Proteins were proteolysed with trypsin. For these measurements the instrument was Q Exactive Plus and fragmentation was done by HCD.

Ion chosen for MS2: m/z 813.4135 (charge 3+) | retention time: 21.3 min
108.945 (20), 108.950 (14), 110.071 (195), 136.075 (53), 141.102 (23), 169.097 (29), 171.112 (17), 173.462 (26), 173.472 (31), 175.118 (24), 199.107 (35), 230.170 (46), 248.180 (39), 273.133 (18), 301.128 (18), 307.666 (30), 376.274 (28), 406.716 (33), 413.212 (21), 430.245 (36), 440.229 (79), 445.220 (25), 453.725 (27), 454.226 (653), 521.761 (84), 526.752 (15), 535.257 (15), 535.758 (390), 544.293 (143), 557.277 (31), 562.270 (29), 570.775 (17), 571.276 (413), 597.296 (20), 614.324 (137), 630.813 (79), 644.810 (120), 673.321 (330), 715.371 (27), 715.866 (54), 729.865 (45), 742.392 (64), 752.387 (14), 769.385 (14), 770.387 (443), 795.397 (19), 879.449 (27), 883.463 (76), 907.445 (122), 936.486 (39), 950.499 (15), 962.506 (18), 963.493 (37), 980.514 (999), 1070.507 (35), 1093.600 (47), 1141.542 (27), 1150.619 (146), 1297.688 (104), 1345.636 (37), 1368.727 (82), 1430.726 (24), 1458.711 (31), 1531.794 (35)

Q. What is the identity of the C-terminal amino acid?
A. Arginine (R).

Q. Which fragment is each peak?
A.
m/z 175.118: y1
m/z 614.324: y6
m/z 307.666: y6²⁺
m/z 715.371: y7
m/z 406.716: y8²⁺
m/z 883.463: y9
m/z 980.514: y10
m/z 1093.600: y11
m/z 1150.619: y12
m/z 1297.688: y13
m/z 1368.727: y14
m/z 1531.794: y15
m/z 430.245: b2
m/z 544.293: b3
m/z 770.387: b5
m/z 907.445: b6
m/z 454.226: b6²⁺
m/z 1070.507: b7
m/z 535.758: b7²⁺
m/z 1141.542: b8
m/z 571.276: b8²⁺
m/z 644.810: b9²⁺
m/z 1345.636: b10
m/z 673.321: b10²⁺
m/z 1458.711: b11
m/z 729.865: b11²⁺
m/z 413.212: y4-NH3
m/z 597.296: y6-NH3
m/z 795.397: y8-NH3
m/z 962.506: y10-H2O
m/z 963.493: y10-NH3
m/z 445.220: b6-H2O²⁺
m/z 526.752: b7-H2O²⁺
m/z 562.270: b8-H2O²⁺
m/z 769.385: b12-H2O²⁺
m/z 742.392: a5
m/z 879.449: a6
m/z 1430.726: a11
m/z 141.102: internal PA-CO
m/z 169.097: internal PA
m/z 171.112: internal GL
m/z 199.107: internal PT
m/z 273.133: internal HY-CO
m/z 301.128: internal HY
m/z 110.071: immonium H
m/z 136.075: immonium Y
m/z 230.170: intact tag

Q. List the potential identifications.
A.
1. [TMT6plex]-AENPEHYAFGLPAPTPSPSAR | almost certain, 99%

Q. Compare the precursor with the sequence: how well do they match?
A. Referenced to the computed m/z of 813.4149, the error is -1.7 ppm.

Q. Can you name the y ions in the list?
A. y1, y6, y7, y8, y9, y10, y11, y12, y13, y14 and y15.

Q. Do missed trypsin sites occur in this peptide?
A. No site was missed.